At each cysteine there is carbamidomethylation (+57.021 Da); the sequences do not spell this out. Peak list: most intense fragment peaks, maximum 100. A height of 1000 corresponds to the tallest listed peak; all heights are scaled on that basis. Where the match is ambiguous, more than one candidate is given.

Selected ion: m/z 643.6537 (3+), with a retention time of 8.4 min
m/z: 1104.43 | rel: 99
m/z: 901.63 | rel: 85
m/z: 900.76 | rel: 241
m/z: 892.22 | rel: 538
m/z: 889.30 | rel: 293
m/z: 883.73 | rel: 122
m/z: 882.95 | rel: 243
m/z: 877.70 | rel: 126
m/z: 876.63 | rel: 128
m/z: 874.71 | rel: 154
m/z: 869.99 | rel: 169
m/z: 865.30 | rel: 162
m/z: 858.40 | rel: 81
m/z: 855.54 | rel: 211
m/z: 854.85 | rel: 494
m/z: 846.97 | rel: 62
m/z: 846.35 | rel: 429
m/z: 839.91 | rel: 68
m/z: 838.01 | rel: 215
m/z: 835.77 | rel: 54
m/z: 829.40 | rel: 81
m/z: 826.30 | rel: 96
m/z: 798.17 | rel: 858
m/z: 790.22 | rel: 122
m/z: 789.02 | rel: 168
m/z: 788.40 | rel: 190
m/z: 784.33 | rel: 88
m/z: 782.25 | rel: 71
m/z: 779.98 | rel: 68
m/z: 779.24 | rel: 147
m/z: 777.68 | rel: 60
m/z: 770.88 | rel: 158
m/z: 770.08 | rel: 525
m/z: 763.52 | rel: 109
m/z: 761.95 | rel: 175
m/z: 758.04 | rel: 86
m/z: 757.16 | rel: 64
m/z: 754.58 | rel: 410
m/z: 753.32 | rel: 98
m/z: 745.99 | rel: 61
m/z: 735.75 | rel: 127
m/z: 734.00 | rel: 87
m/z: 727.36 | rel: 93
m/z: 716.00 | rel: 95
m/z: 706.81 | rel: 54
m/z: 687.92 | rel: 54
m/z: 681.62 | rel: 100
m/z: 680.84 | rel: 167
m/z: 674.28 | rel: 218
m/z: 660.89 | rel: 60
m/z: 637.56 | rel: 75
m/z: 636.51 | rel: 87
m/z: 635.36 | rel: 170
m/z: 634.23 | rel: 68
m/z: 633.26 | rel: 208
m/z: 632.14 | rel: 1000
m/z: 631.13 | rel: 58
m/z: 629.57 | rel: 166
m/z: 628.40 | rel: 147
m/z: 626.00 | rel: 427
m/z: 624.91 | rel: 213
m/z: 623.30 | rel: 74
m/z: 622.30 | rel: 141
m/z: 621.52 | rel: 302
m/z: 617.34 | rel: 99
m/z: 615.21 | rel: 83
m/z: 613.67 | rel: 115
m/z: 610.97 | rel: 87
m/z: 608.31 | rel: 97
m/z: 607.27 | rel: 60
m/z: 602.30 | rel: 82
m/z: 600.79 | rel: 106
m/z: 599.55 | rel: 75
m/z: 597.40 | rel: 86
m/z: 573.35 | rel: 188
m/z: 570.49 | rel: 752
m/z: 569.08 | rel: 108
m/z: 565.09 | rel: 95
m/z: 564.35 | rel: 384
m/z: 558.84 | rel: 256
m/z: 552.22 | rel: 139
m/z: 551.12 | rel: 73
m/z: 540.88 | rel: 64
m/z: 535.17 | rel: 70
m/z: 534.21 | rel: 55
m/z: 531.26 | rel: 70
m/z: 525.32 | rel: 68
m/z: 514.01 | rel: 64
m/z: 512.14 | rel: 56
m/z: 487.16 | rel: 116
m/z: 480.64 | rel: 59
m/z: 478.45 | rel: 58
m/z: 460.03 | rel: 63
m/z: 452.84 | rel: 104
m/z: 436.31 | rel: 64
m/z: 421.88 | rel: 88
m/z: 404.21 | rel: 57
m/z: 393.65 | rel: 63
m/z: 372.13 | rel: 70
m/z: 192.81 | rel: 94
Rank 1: GYNSFKKSQTNTNSPQK (confidence 99%)
Modified residues: none; Molecular formula: C82H129N25O29; Precursor mass error: +0.2 ppm; Intensity explained: 31%; Backbone bonds with an ion: 13 of 16; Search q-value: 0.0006; Neutral mass: 1927.939 Da; Order not fixed by the main ion series: S8-Q9, P15-Q16
What each peak is: 372.13 y3 | 551.12 b5-H2O | 569.08 b5 | 570.49 y15+++ | 573.35 y5 | 624.91 y16+++ | 628.40 b11++ | 674.28 y6 | 680.84 y12++ | 735.75 b13++ | 754.58 y13++ | 788.40 y7 | 798.17 y14++ | 854.85 y15++ | 889.30 y8 | 892.22 b16++ | 1104.43 y10

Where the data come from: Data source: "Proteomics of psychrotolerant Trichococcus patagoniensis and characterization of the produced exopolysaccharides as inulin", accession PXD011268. The material is from Trichococcus patagoniensis. The sample: strain: DSM 18806T; material: cells; treatment: growth at 0 °C; extract: French press lysate, in-gel tryptic digest; fraction: gel slice d. Peptides were produced with trypsin as the protease. The instrument was LTQ Orbitrap, and the fragmentation method was CID. Fragments were measured at unit resolution, so match them within 0.5 m/z.